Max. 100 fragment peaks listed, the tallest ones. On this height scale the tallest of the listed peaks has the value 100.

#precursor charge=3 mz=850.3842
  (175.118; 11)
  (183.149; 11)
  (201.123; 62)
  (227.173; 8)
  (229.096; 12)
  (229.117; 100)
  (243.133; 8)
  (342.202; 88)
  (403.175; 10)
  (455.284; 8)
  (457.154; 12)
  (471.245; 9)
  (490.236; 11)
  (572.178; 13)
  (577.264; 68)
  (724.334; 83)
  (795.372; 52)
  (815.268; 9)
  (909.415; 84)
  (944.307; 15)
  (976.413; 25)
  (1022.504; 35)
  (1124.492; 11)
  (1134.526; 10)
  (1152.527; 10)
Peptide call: DLIIEPDEDDNEELNAFSNNSR
Assignment confidence: 90%
Chemical formula: C105H161N29O45
Precursor mass error: +4.2 ppm
Share of listed intensity explained: 84%
Backbone bonds with an ion: 10 of 21
From protein: Arrestin-related trafficking adapter 10 (ART10, P18634)
Neutral mass: 2548.131 Da
Peak annotations: 175.12 (y1), 201.12 (a2), 227.17 (internal-LI), 229.12 (b2), 243.13 (internal-IE), 342.20 (b3), 455.28 (b4), 457.15 (internal-PDED), 490.24 (y4), 572.18 (internal-PDEDD), 577.26 (y5), 724.33 (y6), 795.37 (y7), 909.42 (y8), 1022.50 (y9)

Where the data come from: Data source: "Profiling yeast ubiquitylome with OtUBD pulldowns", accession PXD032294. The analysed material came from Saccharomyces cerevisiae. Yeast grown in YPD to mid-log phase and lysed by cryogrinding with NEM. Lysate was native or urea-denatured, then pulled down with OtUBD or control resin and eluted with glycine pH 2.5. Proteins were MMTS-alkylated, trypsin-digested and analysed by LC-MS/MS on a Q Exactive. The sample: material: whole cell lysate, affinity pulldown eluate; medium: YPD; time: mid-exponential phase. Proteins were digested with trypsin. MS used: Q Exactive.